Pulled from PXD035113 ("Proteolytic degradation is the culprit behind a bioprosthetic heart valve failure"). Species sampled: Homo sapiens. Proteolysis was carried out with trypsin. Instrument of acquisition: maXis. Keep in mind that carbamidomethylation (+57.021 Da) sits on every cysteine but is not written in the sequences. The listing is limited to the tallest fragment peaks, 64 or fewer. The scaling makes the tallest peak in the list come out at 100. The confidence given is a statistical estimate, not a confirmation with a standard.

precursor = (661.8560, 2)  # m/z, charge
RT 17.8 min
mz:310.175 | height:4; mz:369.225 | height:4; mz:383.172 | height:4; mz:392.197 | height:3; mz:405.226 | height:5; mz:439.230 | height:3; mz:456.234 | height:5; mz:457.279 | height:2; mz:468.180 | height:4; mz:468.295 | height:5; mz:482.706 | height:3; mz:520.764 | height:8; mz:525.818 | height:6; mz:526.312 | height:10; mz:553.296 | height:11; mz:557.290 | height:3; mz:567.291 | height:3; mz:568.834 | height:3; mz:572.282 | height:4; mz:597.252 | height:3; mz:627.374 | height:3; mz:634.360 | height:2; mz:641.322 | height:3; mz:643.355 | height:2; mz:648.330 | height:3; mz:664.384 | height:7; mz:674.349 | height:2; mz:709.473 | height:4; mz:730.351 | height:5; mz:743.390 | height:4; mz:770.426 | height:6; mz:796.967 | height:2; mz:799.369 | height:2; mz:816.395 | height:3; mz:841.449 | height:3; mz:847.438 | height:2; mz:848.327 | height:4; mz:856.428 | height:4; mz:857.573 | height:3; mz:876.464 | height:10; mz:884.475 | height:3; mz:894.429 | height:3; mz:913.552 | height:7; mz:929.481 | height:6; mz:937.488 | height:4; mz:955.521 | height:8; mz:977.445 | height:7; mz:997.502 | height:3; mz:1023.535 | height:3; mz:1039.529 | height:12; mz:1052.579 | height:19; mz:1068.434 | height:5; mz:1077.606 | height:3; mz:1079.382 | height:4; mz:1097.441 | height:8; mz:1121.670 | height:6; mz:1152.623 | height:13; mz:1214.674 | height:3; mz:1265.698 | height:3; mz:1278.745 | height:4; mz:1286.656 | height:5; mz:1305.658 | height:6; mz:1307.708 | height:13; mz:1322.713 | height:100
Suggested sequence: GLIYSHVTAAYK
Chance of being right: 90%
Modified residues: none
Monoisotopic mass: 1321.7030 Da
Protein match: Cytoglobin (CYGB, Q8WWM9)
Protein positions: 156-167
Measured neutral mass: 1321.697 Da
Stretches of unproven order: S5-V7, T8-A10, Y11-K12
Explained peaks:
1322.71 parent
1152.62 y10
1039.53 y9
876.46 y8
770.43 b7
310.18 y2
1265.70 y11
634.36 y6-H2O
Apparently also in the isolation window: DSAHGFLKVPPR, charge 2, m/z 662.36; its peaks: y3 369.23, y4 468.30, y6 709.47, y10 1121.67